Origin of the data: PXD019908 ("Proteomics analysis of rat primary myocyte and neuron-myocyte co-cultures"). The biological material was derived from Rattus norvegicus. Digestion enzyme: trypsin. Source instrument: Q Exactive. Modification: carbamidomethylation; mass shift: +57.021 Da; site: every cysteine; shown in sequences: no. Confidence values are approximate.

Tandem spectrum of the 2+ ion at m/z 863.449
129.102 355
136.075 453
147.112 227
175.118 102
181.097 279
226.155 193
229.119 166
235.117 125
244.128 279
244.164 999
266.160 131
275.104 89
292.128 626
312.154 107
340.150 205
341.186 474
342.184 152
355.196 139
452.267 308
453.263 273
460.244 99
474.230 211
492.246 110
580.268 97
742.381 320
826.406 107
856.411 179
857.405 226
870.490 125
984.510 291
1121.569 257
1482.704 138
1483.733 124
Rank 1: YQLSIHKNPNASEPK
Assignment confidence: very strong, 99%
Elemental formula: C76H120N22O24 | Calculated mass: 1724.8846 Da | Matched intensity: 60% | Backbone bonds with an ion: 9 of 14 | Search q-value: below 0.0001 | Observed mass: 1724.883 Da | Residues the ladder does not order: Y1-Q2, L3-S4, P9-A11, S12-E13
Labelled peaks:
129.102 355 y1-H2O
136.075 453 imm(Y)
147.112 227 y1
175.118 102 ?
181.097 279 ?
226.155 193 y2-H2O
229.119 166 ?
235.117 125 ?
244.128 279 ?
244.164 999 y2
266.160 131 HK internal
275.104 89 b2-NH3
292.128 626 b2
312.154 107 ?
340.150 205 ?
341.186 474 ?
342.184 152 ?
355.196 139 y3-H2O
452.267 308 ?
453.263 273 ?
460.244 99 y4
474.230 211 b4-H2O
492.246 110 b4
580.268 97 ?
742.381 320 b6
826.406 107 ?
856.411 179 y8
857.405 226 ?
870.490 125 b7
984.510 291 b8
1121.569 257 y10
1482.704 138 ?
1483.733 124 ?